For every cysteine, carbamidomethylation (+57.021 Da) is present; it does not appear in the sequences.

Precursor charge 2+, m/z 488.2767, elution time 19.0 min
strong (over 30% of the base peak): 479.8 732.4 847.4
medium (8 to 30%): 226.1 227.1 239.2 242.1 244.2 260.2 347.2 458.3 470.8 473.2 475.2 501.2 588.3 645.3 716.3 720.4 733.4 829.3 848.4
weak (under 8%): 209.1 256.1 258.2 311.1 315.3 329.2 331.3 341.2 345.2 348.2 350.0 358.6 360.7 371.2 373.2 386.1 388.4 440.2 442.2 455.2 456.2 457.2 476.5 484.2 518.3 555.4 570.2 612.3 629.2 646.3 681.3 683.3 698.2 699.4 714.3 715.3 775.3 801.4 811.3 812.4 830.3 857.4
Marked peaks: 226.1: b2-H2O, 227.1: b2-NH3, 242.1: y2-H2O, 244.2: b2, 260.2: y2, 329.2: y3-H2O, 347.2: y3, 371.2: b4-NH3, 457.2: y4-H2O, 458.3: y4-NH3, 473.2: a5, 475.2: y4, 479.8: p-H2O 2+, 484.2: b5-NH3, 501.2: b5, 588.3: y5, 612.3: b6-NH3, 629.2: b6, 645.3: y6, 646.3: y6 iso1, 698.2: b7-H2O, 714.3: y7-H2O, 715.3: y7-NH3, 716.3: b7, 732.4: y7, 733.4: y7 iso1, 801.4: a8, 811.3: b8-H2O, 847.4: y8, 848.4: y8 iso1
Proposed sequence: KDSGIQSLK
Posterior probability: 99%
Other contenders: none
Modified residues: none | Formula: C41H74N12O15 | Precursor mass error: -0.8 ppm | Cleavages seen: 7 of 8 | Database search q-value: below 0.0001 | Protein match: Arginine-binding extracellular protein ArtP (artP, P54535) | Observed mass: 974.539 Da

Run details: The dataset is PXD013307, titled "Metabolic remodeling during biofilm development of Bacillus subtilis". The sample derives from Bacillus subtilis subsp. subtilis NCIB 3610 = ATCC 6051 = DSM 10. Experimental condition: strain: NCIB 3610; material: pellicle biofilm cells; time: 32 h. The sample was digested using trypsin. Fragmentation was carried out by HCD. Fragment m/z values are accurate only to about 0.5.